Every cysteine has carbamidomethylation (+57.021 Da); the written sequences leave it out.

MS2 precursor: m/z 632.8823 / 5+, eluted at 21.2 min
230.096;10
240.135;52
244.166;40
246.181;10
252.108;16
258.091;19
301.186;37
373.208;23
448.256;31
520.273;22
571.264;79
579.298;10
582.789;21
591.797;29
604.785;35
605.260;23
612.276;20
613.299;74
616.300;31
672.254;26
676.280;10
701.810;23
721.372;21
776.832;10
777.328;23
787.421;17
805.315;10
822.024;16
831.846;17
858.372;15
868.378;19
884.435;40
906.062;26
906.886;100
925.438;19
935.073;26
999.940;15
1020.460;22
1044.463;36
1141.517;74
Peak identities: y2 +PK at 244.166; y3 +G at 301.186; y4 +F at 448.256; y5 +M at 579.298; y7 +AA at 721.372; y8 +Y at 884.435; y9 +C at 1044.463; y10 +P at 1141.517; y10²⁺ at 571.264; y13²⁺ +CNH at 776.832; y15²⁺ +PY at 906.886; y21³⁺ at 822.024; b2-H2O at 240.135; internal PC-CO at 230.096; internal NH at 252.108; internal PC at 258.091; internal PYCNH at 672.254
Top candidate: (carb)-TLTSGGHAEHEGKPYCNHPCYAAMFGPK (prob. 0.90)
Modifications: carbamylation on the N-terminus
Molecular formula: C136H198N40O42S3
Calculated mass: 3159.3749 Da
Mass error: +0.1 ppm
Intensity explained: 54%
Protein match: Cysteine-rich protein 1 (CRIP1, P50238)
Residues: 37-64
Taxon: Homo sapiens

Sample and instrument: Sample origin: Homo sapiens. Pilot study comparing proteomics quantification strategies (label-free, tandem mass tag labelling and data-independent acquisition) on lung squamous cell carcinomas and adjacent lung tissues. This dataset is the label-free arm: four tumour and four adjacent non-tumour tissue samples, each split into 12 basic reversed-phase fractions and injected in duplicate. Digestion was done with trypsin. Fragmentation was carried out by HCD.